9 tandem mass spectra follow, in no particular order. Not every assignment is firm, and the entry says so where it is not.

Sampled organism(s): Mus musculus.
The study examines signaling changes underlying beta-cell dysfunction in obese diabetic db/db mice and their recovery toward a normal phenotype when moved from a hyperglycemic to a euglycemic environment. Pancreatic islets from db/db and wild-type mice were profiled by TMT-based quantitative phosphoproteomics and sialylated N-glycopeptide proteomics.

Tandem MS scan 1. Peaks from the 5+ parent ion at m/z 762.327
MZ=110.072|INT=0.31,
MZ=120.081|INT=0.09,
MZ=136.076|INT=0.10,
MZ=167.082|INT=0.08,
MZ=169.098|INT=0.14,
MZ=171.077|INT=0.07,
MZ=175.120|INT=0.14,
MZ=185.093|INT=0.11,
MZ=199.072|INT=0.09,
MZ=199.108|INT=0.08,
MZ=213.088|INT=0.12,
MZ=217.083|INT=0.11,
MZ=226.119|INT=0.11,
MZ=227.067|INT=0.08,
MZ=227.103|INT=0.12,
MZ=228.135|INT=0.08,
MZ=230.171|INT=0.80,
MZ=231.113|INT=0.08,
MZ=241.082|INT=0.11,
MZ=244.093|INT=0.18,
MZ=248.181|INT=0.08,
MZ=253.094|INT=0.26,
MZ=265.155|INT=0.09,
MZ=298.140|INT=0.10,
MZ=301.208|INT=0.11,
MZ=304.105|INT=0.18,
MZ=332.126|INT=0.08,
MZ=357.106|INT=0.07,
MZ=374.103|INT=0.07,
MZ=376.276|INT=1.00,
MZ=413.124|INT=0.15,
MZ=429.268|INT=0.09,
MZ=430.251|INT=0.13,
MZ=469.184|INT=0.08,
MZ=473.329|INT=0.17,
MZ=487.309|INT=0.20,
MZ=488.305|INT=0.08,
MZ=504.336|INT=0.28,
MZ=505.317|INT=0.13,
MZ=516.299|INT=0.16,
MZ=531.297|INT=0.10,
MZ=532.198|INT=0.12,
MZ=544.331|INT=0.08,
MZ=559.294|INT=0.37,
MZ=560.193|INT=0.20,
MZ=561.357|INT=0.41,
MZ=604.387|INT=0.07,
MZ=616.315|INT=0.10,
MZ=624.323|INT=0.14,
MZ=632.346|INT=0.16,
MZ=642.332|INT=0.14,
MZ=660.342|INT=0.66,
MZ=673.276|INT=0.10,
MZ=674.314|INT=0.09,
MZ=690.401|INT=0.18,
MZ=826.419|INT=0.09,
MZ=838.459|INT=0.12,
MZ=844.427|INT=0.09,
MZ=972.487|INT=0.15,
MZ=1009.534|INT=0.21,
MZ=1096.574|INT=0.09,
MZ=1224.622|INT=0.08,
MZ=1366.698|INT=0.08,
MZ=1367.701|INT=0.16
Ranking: no peptide assigned

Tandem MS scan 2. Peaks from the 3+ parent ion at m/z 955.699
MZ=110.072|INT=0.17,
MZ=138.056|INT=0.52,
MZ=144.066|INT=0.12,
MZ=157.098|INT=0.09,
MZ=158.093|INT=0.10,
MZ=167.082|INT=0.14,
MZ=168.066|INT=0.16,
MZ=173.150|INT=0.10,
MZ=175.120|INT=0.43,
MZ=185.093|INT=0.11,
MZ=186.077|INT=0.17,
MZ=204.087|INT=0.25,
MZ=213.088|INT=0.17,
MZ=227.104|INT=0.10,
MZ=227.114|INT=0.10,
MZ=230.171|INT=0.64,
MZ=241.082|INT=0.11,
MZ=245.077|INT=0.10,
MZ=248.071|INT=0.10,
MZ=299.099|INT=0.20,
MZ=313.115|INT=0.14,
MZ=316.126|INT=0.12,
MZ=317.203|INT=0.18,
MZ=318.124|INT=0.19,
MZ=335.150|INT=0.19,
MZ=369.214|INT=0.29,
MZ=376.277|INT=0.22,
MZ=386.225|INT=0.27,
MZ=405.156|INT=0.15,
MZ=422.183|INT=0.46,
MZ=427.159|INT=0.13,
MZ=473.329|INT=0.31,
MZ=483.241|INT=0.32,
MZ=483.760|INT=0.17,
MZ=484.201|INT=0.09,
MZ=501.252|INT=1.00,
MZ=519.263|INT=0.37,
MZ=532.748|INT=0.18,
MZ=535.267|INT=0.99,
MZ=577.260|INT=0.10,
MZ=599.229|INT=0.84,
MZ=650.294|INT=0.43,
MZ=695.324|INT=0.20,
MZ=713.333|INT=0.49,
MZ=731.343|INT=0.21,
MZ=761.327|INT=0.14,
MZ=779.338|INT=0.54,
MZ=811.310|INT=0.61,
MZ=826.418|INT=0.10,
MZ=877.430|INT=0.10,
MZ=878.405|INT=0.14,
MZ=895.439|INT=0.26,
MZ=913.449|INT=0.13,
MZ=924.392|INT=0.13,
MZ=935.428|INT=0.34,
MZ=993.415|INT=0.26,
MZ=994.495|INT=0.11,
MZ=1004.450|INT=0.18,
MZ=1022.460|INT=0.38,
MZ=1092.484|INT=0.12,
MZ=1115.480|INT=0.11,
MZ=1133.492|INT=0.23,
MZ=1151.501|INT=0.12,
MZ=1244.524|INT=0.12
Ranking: {"[TMT6plex]-SS[Phospho]DPDLS[Phospho]VNS[Phospho]DQESGVEDLSC[Carbamidomethyl]R": 0.85, "another sequence or form": 0.15}
Backbone bonds with an ion: 15 of 21
Peaks accounted for: 175.120 -> y1 | 335.150 -> y2 | 422.183 -> y3 | 535.267 -> y4 | 650.294 -> y5 | 779.338 -> y6 | 878.405 -> y7 | 935.428 -> y8 | 1022.460 -> y9 | 1151.501 -> y10 | 317.203 -> b1 | 484.201 -> b2 | 599.229 -> b3 | 811.310 -> b5 | 924.392 -> b6 | 158.093 -> y1-NH3 | 318.124 -> y2-NH3 | 405.156 -> y3-NH3 | 761.327 -> y6-H2O | 1004.450 -> y9-H2O | 1133.492 -> y10-H2O | 386.225 -> b2-H3PO4 | 501.252 -> b3-H3PO4 | 713.333 -> b5-H3PO4 | 826.418 -> b6-H3PO4 | 993.415 -> b7-H3PO4 | 1092.484 -> b8-H3PO4 | 157.098 -> GV internal | 185.093 -> DP-CO internal | 213.088 -> DP internal | 245.077 -> ED internal | 248.071 -> SC[Carbamidomethyl] internal | 230.171 -> cleaved tag

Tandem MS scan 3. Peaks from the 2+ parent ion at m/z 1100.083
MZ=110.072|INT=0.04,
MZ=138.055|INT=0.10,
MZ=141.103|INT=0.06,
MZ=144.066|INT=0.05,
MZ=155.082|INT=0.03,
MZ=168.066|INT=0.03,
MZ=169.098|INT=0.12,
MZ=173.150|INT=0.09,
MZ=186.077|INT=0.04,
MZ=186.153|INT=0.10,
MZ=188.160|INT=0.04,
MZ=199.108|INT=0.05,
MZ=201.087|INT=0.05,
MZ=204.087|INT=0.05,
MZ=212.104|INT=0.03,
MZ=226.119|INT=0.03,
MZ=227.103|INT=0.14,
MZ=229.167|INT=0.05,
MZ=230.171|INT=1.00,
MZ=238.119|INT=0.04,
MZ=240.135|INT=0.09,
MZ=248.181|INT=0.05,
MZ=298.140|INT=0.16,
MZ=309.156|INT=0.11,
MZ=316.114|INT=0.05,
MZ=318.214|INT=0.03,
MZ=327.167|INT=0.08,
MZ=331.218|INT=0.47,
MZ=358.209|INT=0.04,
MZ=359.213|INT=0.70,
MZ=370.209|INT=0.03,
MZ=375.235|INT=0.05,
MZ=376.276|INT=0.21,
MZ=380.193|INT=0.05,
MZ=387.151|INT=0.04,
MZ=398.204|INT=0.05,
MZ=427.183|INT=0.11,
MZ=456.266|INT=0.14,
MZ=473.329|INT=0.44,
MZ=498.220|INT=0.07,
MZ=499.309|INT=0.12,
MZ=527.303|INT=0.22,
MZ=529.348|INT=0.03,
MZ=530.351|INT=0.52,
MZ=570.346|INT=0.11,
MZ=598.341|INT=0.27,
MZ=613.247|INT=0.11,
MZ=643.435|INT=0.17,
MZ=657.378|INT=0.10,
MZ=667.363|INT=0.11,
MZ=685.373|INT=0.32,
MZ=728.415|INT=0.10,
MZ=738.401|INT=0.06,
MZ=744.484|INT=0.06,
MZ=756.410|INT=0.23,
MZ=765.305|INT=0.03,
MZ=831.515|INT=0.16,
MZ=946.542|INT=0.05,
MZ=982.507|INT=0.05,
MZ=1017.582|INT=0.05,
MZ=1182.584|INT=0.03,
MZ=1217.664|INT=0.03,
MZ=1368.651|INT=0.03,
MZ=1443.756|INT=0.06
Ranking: {"[TMT6plex]-EPAASAPEAQ[Deamidated]AN[Deamidated]STLGPK[TMT6plex]": 0.99}
Backbone bonds with an ion: 15 of 17
Peaks accounted for: 376.276 -> y1 | 473.329 -> y2 | 530.351 -> y3 | 643.435 -> y4 | 744.484 -> y5 | 831.515 -> y6 | 946.542 -> y7 | 1017.582 -> y8 | 1217.664 -> y10 | 1443.756 -> y12 | 359.213 -> b1 | 456.266 -> b2 | 527.303 -> b3 | 598.341 -> b4 | 685.373 -> b5 | 756.410 -> b6 | 982.507 -> b8 | 1182.584 -> b10 | 1368.651 -> b12 | 667.363 -> b5-H2O | 738.401 -> b6-H2O | 331.218 -> a1 | 499.309 -> a3 | 570.346 -> a4 | 657.378 -> a5 | 728.415 -> a6 | 141.103 -> PA-CO internal | 155.082 -> GP internal | 169.098 -> PA internal | 199.108 -> PE-CO internal | 201.087 -> EA internal | 227.103 -> PE internal | 240.135 -> PAA internal | 298.140 -> APE internal | 316.114 -> Q[Deamidated]AN[Deamidated] internal | 327.167 -> PAAS internal | 387.151 -> AQ[Deamidated]AN[Deamidated] internal | 398.204 -> PAASA internal | 427.183 -> PEAQ[Deamidated] internal | 498.220 -> PEAQ[Deamidated]A internal | 613.247 -> PEAQ[Deamidated]AN[Deamidated] internal | 230.171 -> cleaved tag

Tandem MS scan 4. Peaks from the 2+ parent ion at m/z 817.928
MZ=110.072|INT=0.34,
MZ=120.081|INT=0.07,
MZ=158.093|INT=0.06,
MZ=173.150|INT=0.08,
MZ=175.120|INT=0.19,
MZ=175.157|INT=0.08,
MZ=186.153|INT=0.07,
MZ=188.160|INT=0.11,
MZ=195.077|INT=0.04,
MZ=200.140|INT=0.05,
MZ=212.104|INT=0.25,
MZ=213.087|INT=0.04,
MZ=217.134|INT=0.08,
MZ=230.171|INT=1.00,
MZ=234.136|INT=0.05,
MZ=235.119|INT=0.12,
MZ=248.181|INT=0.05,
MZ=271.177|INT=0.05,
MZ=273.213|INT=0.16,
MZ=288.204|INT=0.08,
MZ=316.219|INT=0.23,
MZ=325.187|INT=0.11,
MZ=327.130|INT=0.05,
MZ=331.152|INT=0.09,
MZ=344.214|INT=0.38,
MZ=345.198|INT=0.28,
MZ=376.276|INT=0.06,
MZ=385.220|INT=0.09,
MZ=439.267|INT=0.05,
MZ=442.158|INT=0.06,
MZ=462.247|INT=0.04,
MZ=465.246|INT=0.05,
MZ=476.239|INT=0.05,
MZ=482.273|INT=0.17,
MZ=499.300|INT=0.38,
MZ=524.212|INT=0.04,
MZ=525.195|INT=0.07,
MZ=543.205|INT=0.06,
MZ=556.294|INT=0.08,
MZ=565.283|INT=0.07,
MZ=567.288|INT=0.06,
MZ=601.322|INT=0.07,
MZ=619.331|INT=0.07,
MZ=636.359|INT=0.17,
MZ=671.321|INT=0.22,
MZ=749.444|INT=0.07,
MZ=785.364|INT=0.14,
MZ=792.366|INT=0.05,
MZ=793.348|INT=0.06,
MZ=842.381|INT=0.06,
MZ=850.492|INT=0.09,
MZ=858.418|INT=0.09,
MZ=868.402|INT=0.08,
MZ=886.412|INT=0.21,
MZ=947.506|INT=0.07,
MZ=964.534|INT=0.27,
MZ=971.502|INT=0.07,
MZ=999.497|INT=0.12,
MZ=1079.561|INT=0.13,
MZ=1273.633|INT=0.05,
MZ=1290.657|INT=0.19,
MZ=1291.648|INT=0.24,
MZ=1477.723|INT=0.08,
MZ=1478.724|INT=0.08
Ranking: {"[TMT6plex]-NPN[Deamidated]N[Deamidated]NTIHPNLR": 0.70, "[TMT6plex]-N[Deamidated]PNN[Deamidated]NTIHPNLR": 0.25}
Same sequence; the site is what is uncertain.
Peaks accounted for for the first candidate: 175.120 -> y1 | 288.204 -> y2 | 499.300 -> y4 | 636.359 -> y5 | 749.444 -> y6 | 850.492 -> y7 | 964.534 -> y8 | 1079.561 -> y9 | 1291.648 -> y11 | 344.214 -> b1 | 556.294 -> b3 | 671.321 -> b4 | 785.364 -> b5 | 886.412 -> b6 | 999.497 -> b7 | 158.093 -> y1-NH3 | 271.177 -> y2-NH3 | 385.220 -> y3-NH3 | 482.273 -> y4-NH3 | 619.331 -> y5-NH3 | 947.506 -> y8-NH3 | 1273.633 -> y11-H2O | 868.402 -> b6-H2O | 316.219 -> a1 | 858.418 -> a6 | 971.502 -> a7 | 212.104 -> PN internal | 213.087 -> PN[Deamidated] internal | 235.119 -> HP internal | 325.187 -> PNL internal | 442.158 -> PN[Deamidated]N[Deamidated]N internal | 462.247 -> IHPN internal | 543.205 -> PN[Deamidated]N[Deamidated]NT internal | 110.072 -> Imm-H | 230.171 -> cleaved tag

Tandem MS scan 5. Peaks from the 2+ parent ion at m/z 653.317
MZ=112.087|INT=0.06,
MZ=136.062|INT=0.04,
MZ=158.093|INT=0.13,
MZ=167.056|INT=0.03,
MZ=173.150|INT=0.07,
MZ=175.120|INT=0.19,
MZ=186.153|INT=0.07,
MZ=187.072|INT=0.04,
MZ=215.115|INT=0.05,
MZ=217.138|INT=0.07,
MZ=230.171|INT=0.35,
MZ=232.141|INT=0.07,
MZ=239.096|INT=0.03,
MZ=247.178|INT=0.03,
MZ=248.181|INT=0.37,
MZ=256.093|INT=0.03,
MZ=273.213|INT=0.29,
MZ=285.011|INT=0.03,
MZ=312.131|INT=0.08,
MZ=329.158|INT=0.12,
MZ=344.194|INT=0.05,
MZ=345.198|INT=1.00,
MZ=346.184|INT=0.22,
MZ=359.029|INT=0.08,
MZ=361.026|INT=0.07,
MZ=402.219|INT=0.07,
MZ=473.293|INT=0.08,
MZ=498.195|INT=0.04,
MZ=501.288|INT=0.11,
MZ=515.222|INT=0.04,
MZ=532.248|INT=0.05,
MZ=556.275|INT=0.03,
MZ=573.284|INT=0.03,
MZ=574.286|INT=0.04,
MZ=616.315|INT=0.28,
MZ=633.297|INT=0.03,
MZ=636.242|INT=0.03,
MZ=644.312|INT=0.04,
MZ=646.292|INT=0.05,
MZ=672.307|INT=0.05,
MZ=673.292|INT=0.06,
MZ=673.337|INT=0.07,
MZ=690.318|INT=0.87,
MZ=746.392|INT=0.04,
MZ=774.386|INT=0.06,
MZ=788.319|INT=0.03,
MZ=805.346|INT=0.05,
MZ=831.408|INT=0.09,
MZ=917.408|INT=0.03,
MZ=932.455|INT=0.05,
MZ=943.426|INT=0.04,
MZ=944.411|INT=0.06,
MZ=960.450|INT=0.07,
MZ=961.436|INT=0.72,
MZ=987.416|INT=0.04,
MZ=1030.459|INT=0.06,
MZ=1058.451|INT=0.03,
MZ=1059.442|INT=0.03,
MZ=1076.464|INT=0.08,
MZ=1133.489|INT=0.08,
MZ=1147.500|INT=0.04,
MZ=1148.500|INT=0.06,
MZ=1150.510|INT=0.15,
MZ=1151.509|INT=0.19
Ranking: {"[TMT6plex]-N[Deamidated]GVN[Deamidated]GTGENGR": 0.99}
Backbone bonds with an ion: 10 of 10
Peaks accounted for: 175.120 -> y1 | 232.141 -> y2 | 346.184 -> y3 | 532.248 -> y5 | 633.297 -> y6 | 690.318 -> y7 | 805.346 -> y8 | 961.436 -> y10 | 345.198 -> b1 | 402.219 -> b2 | 501.288 -> b3 | 616.315 -> b4 | 673.337 -> b5 | 774.386 -> b6 | 831.408 -> b7 | 960.450 -> b8 | 158.093 -> y1-NH3 | 215.115 -> y2-NH3 | 329.158 -> y3-NH3 | 515.222 -> y5-NH3 | 672.307 -> y7-H2O | 673.292 -> y7-NH3 | 788.319 -> y8-NH3 | 944.411 -> y10-NH3 | 943.426 -> b8-NH3 | 473.293 -> a3 | 746.392 -> a6 | 932.455 -> a8 | 644.312 -> parent-H2O^2 | 187.072 -> GE internal | 112.087 -> Imm-R-NH3 | 230.171 -> cleaved tag

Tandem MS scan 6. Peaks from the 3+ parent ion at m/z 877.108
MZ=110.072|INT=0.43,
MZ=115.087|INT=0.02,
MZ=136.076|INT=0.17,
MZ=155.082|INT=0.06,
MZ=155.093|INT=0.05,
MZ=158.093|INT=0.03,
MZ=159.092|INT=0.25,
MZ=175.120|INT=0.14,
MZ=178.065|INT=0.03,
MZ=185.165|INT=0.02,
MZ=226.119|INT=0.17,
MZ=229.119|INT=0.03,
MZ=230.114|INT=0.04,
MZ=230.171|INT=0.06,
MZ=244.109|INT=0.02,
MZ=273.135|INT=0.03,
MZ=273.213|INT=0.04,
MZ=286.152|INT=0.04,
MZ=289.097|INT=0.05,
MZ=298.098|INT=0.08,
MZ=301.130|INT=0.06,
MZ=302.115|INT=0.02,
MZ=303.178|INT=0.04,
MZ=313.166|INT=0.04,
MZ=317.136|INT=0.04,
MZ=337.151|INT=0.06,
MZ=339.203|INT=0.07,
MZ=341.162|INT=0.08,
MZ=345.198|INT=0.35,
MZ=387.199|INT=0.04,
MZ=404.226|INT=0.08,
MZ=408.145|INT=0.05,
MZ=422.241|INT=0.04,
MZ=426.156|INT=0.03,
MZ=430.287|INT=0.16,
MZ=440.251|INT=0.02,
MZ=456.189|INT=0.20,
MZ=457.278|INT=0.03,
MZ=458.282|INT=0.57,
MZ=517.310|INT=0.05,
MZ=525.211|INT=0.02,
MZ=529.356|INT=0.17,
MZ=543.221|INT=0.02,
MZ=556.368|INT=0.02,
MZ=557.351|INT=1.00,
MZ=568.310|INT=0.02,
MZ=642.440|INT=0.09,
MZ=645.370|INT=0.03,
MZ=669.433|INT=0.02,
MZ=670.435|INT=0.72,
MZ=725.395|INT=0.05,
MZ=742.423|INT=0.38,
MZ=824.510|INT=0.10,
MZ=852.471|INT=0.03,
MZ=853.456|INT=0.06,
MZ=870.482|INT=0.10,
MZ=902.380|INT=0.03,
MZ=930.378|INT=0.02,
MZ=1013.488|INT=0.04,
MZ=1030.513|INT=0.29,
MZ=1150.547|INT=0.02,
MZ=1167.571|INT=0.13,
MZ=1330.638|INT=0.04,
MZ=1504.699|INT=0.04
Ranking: {"[TMT6plex]-DLVIPGWN[Deamidated]SSYHC[Carbamidomethyl]QPQITQR": 0.98}
Backbone bonds with an ion: 16 of 19
Peaks accounted for: 175.120 -> y1 | 303.178 -> y2 | 404.226 -> y3 | 517.310 -> y4 | 645.370 -> y5 | 742.423 -> y6 | 870.482 -> y7 | 1030.513 -> y8 | 1167.571 -> y9 | 1330.638 -> y10 | 1504.699 -> y12 | 345.198 -> b1 | 458.282 -> b2 | 557.351 -> b3 | 670.435 -> b4 | 824.510 -> b6 | 158.093 -> y1-NH3 | 286.152 -> y2-NH3 | 387.199 -> y3-NH3 | 725.395 -> y6-NH3 | 852.471 -> y7-H2O | 853.456 -> y7-NH3 | 1013.488 -> y8-NH3 | 1150.547 -> y9-NH3 | 430.287 -> a2 | 529.356 -> a3 | 642.440 -> a4 | 155.082 -> PG internal | 226.119 -> QP internal | 230.114 -> TQ internal | 244.109 -> GW internal | 273.135 -> YH-CO internal | 289.097 -> C[Carbamidomethyl]Q internal | 298.098 -> HC[Carbamidomethyl] internal | 301.130 -> YH internal | 302.115 -> WN[Deamidated] internal | 339.203 -> PQI internal | 341.162 -> PGW internal | 426.156 -> HC[Carbamidomethyl]Q internal | 440.251 -> PQIT internal | 456.189 -> PGWN[Deamidated] internal | 543.221 -> PGWN[Deamidated]S internal | 568.310 -> PQITQ internal | 110.072 -> Imm-H | 136.076 -> Imm-Y | 159.092 -> Imm-W | 230.171 -> cleaved tag

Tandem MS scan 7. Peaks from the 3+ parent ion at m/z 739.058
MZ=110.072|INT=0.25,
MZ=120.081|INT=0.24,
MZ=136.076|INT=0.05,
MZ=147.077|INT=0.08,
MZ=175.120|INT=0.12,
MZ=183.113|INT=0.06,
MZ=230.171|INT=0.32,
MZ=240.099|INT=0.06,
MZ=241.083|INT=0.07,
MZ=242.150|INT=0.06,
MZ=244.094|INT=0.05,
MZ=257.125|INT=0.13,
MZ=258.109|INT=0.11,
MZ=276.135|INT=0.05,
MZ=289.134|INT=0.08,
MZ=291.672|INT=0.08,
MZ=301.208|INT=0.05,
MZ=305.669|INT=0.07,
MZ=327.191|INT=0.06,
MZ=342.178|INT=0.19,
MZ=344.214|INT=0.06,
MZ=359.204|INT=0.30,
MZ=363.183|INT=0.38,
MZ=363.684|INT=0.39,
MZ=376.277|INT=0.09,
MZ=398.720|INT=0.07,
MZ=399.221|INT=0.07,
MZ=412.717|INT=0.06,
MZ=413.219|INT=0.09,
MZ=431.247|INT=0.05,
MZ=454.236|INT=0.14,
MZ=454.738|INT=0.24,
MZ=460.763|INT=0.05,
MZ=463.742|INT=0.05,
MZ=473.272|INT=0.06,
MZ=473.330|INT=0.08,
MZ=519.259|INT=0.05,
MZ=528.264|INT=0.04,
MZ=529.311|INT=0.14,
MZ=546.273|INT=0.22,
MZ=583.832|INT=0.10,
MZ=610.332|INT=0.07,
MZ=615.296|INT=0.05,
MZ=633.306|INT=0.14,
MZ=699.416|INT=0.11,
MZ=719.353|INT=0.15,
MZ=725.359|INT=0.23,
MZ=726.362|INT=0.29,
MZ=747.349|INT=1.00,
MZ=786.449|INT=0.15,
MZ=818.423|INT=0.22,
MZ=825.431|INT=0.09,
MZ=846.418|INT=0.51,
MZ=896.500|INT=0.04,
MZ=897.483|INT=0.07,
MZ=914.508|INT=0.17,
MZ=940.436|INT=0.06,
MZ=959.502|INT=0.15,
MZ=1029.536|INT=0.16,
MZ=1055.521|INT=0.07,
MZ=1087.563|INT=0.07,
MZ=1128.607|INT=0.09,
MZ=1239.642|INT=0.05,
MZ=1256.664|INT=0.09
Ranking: {"[TMT6plex]-NSN[Deamidated]SNVIQVDQSGLGLPSR": 0.98}
Backbone bonds with an ion: 15 of 18
Peaks accounted for: 175.120 -> y1 | 359.204 -> y3 | 529.311 -> y5 | 699.416 -> y7 | 786.449 -> y8 | 914.508 -> y9 | 1029.536 -> y10 | 1128.607 -> y11 | 1256.664 -> y12 | 344.214 -> b1 | 431.247 -> b2 | 546.273 -> b3 | 633.306 -> b4 | 747.349 -> b5 | 846.418 -> b6 | 959.502 -> b7 | 1087.563 -> b8 | 342.178 -> y3-NH3 | 896.500 -> y9-H2O | 897.483 -> y9-NH3 | 1239.642 -> y12-NH3 | 528.264 -> b3-H2O | 615.296 -> b4-H2O | 719.353 -> a5 | 818.423 -> a6 | 242.150 -> IQ internal | 244.094 -> DQ internal | 230.171 -> cleaved tag

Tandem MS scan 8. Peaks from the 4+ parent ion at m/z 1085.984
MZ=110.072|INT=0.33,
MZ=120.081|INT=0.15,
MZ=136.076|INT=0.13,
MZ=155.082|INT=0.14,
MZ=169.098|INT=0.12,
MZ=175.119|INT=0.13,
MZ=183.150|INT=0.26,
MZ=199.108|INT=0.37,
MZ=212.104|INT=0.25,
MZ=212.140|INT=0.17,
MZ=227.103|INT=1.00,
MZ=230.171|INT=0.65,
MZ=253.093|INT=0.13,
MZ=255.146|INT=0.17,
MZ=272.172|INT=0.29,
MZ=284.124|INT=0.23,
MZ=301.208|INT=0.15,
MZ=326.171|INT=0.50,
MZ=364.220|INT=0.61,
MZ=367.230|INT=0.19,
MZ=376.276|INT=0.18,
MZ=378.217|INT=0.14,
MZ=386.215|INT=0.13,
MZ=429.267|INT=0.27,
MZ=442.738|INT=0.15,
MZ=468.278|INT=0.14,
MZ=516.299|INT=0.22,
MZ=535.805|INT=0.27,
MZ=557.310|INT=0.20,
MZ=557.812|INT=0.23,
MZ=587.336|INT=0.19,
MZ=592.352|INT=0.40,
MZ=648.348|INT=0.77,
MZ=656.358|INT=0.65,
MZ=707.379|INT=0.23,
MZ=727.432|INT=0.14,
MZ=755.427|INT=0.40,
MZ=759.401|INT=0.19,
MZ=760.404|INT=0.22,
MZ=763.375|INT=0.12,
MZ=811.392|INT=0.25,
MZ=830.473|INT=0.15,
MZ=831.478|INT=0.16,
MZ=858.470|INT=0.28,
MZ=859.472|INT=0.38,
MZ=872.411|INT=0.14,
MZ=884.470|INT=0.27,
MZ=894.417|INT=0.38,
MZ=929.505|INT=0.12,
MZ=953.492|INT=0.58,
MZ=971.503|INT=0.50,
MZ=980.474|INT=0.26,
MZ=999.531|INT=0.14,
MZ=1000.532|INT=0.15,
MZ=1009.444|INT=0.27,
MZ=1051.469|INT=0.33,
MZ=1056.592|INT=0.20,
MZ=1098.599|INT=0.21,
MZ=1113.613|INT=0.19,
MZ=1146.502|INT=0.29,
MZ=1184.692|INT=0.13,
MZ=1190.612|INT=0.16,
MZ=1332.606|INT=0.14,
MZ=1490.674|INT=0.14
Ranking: unassigned

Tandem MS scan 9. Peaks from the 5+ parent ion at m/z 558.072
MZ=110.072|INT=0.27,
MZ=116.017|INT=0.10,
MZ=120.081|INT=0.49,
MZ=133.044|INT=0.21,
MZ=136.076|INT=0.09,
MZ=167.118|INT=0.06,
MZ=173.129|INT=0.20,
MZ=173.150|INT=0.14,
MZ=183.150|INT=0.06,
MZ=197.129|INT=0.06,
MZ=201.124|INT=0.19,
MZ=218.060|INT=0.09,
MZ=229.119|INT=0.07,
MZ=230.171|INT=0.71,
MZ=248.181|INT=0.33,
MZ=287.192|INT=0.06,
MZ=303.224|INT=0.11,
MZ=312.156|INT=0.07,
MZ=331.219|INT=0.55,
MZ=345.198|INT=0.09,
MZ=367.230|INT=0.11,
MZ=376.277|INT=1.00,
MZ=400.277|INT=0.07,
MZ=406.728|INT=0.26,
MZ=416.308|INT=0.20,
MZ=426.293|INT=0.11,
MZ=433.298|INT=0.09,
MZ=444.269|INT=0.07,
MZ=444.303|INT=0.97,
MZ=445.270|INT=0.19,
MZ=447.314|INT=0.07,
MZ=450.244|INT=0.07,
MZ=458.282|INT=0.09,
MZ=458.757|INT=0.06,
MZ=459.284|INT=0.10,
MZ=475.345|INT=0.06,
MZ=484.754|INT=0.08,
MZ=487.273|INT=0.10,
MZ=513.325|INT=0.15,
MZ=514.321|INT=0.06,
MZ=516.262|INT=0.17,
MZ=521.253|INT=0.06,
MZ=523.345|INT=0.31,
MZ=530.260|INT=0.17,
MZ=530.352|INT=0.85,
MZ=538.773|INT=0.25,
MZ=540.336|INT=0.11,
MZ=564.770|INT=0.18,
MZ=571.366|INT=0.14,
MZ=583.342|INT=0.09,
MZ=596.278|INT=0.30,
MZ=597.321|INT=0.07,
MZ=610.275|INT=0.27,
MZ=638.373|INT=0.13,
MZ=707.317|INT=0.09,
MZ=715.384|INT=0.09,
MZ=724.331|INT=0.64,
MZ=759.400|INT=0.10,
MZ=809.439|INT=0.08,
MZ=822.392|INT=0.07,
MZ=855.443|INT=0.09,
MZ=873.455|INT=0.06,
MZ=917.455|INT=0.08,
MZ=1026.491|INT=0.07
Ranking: {"[TMT6plex]-DRVPDSC[Carbamidomethyl]C[Carbamidomethyl]IN[Deamidated]ITVGC[Carbamidomethyl]GNDFK[TMT6plex]": 0.99}
Backbone bonds with an ion: 11 of 19
Peaks accounted for: 376.277 -> y1 | 523.345 -> y2 | 638.373 -> y3 | 809.439 -> y5 | 1026.491 -> y7 | 345.198 -> b1 | 406.728 -> b5^2 | 450.244 -> b6^2 | 530.260 -> b7^2 | 610.275 -> b8^2 | 724.331 -> b10^2 | 583.342 -> b3-NH3 | 521.253 -> b7-H2O^2 | 822.392 -> b12-H2O^2 | 312.156 -> VPD internal | 120.081 -> Imm-F | 133.044 -> Imm-C(cam) | 230.171 -> cleaved tag